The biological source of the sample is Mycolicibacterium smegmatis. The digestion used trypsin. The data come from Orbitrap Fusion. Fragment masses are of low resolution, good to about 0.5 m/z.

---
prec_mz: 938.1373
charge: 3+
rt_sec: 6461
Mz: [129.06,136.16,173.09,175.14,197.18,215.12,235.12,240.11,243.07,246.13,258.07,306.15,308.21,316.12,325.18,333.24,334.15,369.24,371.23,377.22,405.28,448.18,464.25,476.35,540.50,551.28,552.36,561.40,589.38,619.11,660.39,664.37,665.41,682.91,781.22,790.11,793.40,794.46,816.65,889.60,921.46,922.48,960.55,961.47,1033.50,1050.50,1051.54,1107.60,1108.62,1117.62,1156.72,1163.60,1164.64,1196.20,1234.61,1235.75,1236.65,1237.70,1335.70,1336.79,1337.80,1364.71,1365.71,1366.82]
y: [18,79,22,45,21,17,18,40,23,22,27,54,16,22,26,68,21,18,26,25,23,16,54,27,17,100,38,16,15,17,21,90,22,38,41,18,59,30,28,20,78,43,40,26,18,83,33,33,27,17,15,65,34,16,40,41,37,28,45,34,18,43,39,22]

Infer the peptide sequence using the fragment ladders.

For the precursor at m/z 938.1373 in charge state 3+, the neutral mass is 2811.390 Da.

y series, read from the C-terminus, starting from water plus a proton (19.018):
y1 175.14: +156.12 = R
y2 246.13: +70.99 = A
y3 333.24: +87.11 = S
y4 464.25: +131.01 = M
y5 551.28: +87.03 = S
y6 664.37: +113.09 = L/I
y7 793.40: +129.03 = E
y8 921.46: +128.06 = K/Q
y9 1050.50: +129.04 = E
y10 1163.60: +113.10 = L/I
y11 1234.61: +71.01 = A
The last y ion falls 1577.79 short of MH+, which corresponds to a gap (residues unknown)

b ions read from the N-terminal end; the starting point is a proton (1.007):
b 306.15: +305.14 = a gap (residues unknown)
b 405.28: +99.13 = V
b 476.35: +71.07 = A
b 589.38: +113.03 = L/I
b 660.39: +71.01 = A
b 960.55: +300.16 = possibly H + Y, or N + W (order not shown)
b 1107.60: +147.05 = F
b 1364.71: +257.11 = possibly A + W, or C(+57.02) + P, or E + K/Q, or R + T (order not shown)

Between the cleavages of b 1364.71 and y 1234.61, by the precursor mass: 214.08 = possibly D + V, or L/I + T (order not shown)

These singly charged ions give only part of the sequence: {305.14}VALA{300.16}F{257.11}{214.08}ALE(K/Q)ELSMSAR. Read L as L or I.

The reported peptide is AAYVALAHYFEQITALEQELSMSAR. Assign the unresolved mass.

The gap of 305.14 is AAY, calculated 305.138.
The gap of 300.16 is HY, calculated 300.122.
The gap of 257.11 is EQ, calculated 257.101.
The gap of 214.08 is IT, calculated 214.132.
Peptide mass: 2811.390 Da (calculated).

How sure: firm, 99%
Interpreted peaks: {"y5": 551.28, "y6": 664.37, "y9": 1050.50, "Imm-Y": 136.16, "y8": 921.46, "y3": 333.24, "y10": 1163.60, "y7": 793.40, "y4": 464.25, "b3": 306.15, "y1": 175.14, "y12 or y23++": 1335.70, "b12": 1364.71, "y8 13C": 922.48, "y11": 1234.61, "b9": 960.55, "b12 13C": 1365.71, "y5 13C": 552.36, "b12++": 682.91, "y10 13C": 1164.64, "b10": 1107.60, "y9 13C": 1051.54, "y7 13C": 794.46, "b15-H2O++": 816.65, "b10 13C": 1108.62, "b5": 476.35, "b9 13C": 961.47, "a4": 377.22, "b4": 405.28, "y6 13C": 665.41, "y3-NH3": 316.12, "y2": 246.13, "b7": 660.39, "b14++": 790.11, "y9-NH3": 1033.50, "b11++": 619.11, "a6": 561.40, "b6": 589.38}